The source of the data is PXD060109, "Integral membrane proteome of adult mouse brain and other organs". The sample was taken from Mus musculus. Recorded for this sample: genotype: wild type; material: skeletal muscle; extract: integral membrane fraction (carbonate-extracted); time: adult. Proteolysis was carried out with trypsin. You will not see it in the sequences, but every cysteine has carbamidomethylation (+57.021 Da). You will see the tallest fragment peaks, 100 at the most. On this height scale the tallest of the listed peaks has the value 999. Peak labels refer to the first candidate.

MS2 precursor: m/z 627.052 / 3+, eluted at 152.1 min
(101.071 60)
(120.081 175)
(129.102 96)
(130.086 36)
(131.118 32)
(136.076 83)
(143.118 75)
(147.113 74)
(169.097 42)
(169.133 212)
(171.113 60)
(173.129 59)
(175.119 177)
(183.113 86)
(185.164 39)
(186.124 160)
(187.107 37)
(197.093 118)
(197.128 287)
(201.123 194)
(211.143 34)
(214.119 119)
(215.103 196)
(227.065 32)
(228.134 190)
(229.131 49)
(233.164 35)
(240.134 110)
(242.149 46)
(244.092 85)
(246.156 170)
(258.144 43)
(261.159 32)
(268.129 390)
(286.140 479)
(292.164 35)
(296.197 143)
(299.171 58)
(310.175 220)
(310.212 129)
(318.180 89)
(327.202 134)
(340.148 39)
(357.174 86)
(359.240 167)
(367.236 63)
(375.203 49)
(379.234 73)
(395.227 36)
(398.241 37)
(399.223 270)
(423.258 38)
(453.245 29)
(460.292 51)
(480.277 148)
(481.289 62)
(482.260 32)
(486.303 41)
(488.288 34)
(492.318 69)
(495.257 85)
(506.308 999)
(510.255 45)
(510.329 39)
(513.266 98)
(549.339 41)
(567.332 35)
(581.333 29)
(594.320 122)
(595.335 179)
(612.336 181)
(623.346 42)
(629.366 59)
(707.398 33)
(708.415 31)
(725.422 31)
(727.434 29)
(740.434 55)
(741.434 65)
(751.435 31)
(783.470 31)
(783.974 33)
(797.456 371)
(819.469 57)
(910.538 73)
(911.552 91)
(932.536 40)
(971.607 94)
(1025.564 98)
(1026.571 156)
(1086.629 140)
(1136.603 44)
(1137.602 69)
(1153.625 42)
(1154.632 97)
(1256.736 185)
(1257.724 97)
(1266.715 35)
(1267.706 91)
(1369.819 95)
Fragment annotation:
175.119  y1 +R
246.156  y2 +A
359.240  y3 +I
506.308  y4 +F
971.607  y8
486.303  y8++
1086.629  y9 +D
1256.736  y11 +GL
1369.819  y12 +I
783.470  y14++ +PV
201.123  b2 +IS
510.329  b5 +LPV
229.131  y2-NH3
183.113  b2-H2O
296.197  b3-H2O
492.318  b5-H2O
173.129  a2
286.140  int GLD
310.212  int LPV
340.148  int LDE[Dehydrated]
367.236  int PVIG
399.223  int IGLD
460.292  int KFIA
120.081  imm F
783.974  y14++ iso1
Suggested sequence: ISLPVIGLDE[Dehydrated]LLKFIAR (prob. 0.75) or ISLPVIGLD[Dehydrated]ELLKFIAR (prob. 0.05)
Positional isomers that this scan does not fully resolve.
Protein: Sarcoplasmic/endoplasmic reticulum calcium ATPase 1 (Atp2a1, Q8R429)
Location: 973-989
Precursor neutral mass: 1878.134 Da